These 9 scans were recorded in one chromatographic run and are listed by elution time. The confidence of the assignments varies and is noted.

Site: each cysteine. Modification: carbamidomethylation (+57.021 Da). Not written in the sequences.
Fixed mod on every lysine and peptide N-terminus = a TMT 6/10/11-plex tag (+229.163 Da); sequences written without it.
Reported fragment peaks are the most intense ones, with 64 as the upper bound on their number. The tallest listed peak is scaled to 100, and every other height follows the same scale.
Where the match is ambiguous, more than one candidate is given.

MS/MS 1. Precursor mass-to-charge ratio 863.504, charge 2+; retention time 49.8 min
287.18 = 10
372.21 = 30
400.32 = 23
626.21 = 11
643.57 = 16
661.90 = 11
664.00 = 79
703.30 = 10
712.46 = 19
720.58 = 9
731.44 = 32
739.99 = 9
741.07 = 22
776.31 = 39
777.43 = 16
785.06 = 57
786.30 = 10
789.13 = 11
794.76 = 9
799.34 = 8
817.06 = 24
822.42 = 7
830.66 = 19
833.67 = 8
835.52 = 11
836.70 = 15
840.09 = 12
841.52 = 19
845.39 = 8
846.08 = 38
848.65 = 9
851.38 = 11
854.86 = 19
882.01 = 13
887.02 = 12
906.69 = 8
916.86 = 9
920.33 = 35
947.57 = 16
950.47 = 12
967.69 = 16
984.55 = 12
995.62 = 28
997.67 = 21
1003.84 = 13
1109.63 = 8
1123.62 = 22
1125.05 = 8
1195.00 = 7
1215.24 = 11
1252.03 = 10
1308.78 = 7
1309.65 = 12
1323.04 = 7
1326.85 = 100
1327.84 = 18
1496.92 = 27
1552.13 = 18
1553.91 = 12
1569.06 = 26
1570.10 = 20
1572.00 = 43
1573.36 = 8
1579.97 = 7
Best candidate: not identified

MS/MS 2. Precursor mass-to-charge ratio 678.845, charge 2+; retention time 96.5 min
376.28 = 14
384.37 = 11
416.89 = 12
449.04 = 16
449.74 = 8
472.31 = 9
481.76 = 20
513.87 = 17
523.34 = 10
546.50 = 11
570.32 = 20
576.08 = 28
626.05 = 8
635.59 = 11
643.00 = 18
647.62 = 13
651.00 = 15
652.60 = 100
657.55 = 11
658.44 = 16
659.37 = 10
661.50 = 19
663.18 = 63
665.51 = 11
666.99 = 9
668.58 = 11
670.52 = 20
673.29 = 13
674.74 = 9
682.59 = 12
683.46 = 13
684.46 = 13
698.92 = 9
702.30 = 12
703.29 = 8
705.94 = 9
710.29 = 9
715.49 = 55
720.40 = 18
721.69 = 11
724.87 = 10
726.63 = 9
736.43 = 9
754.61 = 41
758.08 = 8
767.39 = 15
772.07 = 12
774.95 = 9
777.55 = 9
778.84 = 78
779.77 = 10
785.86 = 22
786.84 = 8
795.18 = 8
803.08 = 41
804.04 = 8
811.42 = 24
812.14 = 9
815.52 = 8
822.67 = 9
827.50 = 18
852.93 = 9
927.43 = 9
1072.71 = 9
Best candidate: none found

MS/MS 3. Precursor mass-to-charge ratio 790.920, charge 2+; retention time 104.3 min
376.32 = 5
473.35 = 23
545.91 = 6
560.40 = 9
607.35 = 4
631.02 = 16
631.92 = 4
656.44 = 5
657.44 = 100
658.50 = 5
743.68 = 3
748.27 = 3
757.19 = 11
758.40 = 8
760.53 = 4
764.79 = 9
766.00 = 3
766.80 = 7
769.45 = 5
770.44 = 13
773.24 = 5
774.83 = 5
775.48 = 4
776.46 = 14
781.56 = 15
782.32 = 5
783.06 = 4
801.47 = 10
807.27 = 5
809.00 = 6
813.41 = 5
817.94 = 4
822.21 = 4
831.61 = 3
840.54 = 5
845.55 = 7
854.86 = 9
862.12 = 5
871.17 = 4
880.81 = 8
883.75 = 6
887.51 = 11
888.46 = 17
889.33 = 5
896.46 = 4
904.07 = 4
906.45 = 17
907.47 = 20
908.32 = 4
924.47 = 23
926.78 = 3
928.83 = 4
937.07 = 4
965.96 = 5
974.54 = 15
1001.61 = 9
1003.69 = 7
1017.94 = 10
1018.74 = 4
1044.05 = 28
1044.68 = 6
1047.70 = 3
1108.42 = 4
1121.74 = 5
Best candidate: unassigned

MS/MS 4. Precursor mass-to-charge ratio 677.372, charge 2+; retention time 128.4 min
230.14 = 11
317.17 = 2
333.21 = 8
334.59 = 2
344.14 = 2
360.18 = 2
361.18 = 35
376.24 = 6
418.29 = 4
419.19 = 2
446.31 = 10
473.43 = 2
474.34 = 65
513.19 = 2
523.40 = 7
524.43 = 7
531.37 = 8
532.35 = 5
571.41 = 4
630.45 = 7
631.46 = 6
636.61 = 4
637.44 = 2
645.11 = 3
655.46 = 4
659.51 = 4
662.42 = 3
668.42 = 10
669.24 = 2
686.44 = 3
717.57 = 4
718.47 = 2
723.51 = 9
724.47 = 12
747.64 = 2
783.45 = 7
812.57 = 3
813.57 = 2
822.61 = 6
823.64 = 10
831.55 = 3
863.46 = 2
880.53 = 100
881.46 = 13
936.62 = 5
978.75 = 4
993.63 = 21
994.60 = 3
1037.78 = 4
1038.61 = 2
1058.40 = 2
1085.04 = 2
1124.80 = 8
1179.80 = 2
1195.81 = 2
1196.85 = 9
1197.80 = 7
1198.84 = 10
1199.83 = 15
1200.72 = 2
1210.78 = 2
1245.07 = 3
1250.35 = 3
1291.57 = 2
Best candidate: MLPPPPMWR [medium, 80%]
Ions assigned: 333.21 is a1 | 361.18 is y2 or b1 | 446.31 is a2 | 474.34 is b2 | 571.41 is b3 | 686.44 is y5 | 783.45 is y6 | 863.46 is y7-NH3 | 880.53 is y7 | 881.46 is y7 iso1 | 993.63 is y8 or b7 | 1179.80 is b8

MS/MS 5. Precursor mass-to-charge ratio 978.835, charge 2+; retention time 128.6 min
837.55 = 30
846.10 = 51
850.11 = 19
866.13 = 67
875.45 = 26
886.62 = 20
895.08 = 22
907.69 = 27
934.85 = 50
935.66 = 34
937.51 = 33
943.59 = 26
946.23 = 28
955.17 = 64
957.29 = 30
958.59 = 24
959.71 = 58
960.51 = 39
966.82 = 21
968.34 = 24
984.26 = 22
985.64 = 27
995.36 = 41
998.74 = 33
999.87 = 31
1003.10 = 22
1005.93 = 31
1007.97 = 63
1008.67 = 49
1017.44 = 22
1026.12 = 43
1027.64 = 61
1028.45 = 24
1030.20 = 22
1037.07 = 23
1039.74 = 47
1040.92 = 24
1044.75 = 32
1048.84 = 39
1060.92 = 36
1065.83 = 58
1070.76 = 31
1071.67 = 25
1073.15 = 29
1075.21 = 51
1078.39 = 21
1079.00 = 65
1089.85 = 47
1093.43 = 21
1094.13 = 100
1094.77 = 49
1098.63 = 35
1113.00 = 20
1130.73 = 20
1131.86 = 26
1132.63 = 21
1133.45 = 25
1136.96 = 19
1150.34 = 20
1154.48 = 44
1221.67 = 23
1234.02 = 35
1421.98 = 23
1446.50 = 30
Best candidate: not identified

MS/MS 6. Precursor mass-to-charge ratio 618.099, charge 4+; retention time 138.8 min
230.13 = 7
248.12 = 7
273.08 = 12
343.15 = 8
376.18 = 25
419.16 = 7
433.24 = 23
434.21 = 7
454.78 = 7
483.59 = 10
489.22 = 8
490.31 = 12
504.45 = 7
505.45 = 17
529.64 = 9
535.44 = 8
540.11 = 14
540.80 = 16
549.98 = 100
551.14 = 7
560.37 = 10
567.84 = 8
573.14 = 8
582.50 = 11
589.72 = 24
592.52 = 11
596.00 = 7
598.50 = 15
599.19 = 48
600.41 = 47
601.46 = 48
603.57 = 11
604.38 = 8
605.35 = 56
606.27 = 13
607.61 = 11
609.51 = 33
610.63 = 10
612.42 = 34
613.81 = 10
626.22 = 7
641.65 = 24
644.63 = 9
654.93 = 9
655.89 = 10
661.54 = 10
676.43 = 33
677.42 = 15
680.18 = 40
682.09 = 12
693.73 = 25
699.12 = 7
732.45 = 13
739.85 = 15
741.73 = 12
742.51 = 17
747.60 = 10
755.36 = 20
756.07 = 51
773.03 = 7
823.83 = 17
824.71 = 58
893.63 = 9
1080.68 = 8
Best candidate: unknown

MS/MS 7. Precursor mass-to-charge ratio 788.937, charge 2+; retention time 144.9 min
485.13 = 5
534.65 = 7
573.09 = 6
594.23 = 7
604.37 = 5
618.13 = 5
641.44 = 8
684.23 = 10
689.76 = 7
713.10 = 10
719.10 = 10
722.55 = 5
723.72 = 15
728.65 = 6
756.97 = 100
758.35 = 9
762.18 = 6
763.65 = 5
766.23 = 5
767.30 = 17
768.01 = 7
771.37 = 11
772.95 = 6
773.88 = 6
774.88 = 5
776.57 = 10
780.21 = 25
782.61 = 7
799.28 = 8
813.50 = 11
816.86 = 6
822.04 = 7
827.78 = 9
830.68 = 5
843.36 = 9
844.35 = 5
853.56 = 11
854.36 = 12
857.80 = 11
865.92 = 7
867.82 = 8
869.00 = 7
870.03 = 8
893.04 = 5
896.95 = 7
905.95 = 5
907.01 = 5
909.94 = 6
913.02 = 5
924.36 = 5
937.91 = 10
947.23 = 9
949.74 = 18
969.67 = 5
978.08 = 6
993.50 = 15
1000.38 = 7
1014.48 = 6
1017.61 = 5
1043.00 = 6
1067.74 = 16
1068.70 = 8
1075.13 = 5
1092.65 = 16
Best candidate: unassigned

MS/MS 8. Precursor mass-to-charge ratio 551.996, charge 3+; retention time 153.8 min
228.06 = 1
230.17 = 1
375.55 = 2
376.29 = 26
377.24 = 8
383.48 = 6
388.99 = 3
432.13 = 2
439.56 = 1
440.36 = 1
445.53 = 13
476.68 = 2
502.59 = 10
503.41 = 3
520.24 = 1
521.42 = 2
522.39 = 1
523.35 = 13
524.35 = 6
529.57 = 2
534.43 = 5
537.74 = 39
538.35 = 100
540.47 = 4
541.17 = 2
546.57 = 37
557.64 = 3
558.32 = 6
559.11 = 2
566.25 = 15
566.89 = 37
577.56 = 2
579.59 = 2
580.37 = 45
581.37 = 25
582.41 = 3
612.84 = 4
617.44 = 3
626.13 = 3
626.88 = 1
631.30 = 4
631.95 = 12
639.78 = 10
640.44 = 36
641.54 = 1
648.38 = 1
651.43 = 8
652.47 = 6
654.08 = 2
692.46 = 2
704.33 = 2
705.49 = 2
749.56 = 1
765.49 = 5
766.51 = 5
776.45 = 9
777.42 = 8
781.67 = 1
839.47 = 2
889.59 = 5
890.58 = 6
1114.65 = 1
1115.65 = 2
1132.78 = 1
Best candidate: no confident match

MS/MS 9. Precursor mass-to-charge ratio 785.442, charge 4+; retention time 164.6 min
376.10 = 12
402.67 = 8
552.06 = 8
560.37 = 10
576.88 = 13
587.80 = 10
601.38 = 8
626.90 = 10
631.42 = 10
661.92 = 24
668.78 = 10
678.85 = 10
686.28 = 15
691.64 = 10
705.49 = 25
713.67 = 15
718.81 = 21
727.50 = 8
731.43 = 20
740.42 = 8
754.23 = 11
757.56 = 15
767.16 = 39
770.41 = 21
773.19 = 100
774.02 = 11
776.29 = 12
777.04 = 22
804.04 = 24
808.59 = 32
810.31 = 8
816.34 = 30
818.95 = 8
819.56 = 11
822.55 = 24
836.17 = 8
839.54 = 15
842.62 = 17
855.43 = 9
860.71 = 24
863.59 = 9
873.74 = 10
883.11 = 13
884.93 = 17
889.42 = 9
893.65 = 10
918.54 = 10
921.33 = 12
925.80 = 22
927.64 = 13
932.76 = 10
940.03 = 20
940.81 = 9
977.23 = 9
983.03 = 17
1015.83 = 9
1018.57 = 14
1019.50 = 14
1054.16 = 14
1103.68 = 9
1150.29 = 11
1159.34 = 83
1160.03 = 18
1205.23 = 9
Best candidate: no confident match

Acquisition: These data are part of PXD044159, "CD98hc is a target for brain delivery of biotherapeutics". Taxon: Homo sapiens. Protease: trypsin. Instrument: Orbitrap Fusion; fragmentation: CID. Fragment tolerance: 0.5 m/z.